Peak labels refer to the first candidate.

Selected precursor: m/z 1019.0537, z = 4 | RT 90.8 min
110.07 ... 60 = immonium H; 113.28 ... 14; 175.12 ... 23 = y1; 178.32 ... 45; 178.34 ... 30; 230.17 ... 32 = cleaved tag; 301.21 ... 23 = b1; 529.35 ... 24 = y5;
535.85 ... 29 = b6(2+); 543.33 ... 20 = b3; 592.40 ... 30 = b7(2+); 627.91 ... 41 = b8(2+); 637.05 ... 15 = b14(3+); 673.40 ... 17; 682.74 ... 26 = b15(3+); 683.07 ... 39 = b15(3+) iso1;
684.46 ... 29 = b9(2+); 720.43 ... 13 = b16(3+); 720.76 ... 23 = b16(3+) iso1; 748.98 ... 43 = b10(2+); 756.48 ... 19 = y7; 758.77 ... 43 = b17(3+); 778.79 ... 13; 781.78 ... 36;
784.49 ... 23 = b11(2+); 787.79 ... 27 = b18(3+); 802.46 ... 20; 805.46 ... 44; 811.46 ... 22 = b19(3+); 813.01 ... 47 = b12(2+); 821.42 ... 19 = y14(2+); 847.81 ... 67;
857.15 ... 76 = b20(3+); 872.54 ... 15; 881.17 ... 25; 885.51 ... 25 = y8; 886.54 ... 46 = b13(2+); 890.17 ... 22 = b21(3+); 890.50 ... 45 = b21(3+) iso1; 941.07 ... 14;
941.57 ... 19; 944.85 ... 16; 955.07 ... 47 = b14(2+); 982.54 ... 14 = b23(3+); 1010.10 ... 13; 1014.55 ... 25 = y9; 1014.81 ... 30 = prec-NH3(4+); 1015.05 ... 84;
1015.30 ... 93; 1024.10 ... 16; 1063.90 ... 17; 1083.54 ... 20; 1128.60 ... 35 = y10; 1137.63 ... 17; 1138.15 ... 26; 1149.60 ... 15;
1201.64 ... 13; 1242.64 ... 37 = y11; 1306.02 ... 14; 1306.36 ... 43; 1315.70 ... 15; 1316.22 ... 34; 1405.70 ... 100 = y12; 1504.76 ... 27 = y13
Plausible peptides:
* (tmt)-ALEAVK(tmt)LAIEAGFHHIDSAHVYNNEEQVGLAIR, 99%
Mods: a TMT 6/10/11-plex tag on the N-terminus and a TMT 6/10/11-plex tag on K6
Elemental formula: C177[13C]8H292N48[15N]2O53
Precursor mass error: -1.1 ppm
Share of listed intensity explained: 60%
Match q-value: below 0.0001
Protein's organism: Homo sapiens
Observed mass: 4072.186 Da

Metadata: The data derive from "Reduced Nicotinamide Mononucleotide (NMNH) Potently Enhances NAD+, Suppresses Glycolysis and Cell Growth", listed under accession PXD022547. The sample is from Homo sapiens. Sample details: material: cultured cells. The digest was prepared with trypsin. Fragmentation: HCD; instrument: Orbitrap Fusion Lumos.